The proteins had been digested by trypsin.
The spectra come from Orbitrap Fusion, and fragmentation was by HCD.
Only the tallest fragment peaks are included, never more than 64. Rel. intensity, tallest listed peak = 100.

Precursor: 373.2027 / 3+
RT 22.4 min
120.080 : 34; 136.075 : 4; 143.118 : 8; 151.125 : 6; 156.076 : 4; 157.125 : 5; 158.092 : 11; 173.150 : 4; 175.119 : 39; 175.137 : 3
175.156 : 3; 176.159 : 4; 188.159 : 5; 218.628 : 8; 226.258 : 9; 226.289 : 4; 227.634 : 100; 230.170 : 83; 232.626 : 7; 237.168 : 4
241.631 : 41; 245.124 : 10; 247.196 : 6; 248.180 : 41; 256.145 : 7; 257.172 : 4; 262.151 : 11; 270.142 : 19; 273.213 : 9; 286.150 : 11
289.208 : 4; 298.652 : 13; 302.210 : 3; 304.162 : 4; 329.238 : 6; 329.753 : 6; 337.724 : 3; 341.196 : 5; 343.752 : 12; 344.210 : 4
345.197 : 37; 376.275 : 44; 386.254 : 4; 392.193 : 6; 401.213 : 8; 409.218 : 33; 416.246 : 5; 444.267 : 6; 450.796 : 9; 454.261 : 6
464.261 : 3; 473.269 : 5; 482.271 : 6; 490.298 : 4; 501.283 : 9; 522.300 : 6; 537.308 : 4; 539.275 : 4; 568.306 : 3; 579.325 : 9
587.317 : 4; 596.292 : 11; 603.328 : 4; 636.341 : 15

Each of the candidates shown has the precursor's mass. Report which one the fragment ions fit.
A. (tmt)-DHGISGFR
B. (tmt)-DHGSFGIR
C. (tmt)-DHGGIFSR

C, (tmt)-DHGGIFSR. Ion matches (b and y): 7 for A, 7 for B and 12 for C.

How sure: secure
Labelled peaks:
ion	m/z
y1	175.119
y2	262.151
y3	409.218
y4	522.300
y5	579.325
y6	636.341
b1	345.197
b2++	241.631
b3	539.275
b3++	270.142
b4	596.292
b4++	298.652
y1-NH3	158.092
y2-NH3	245.124
y3-NH3	392.193
b2-H2O++	232.626
a2	454.261
a4	568.306
immonium F	120.080
tag ion	230.170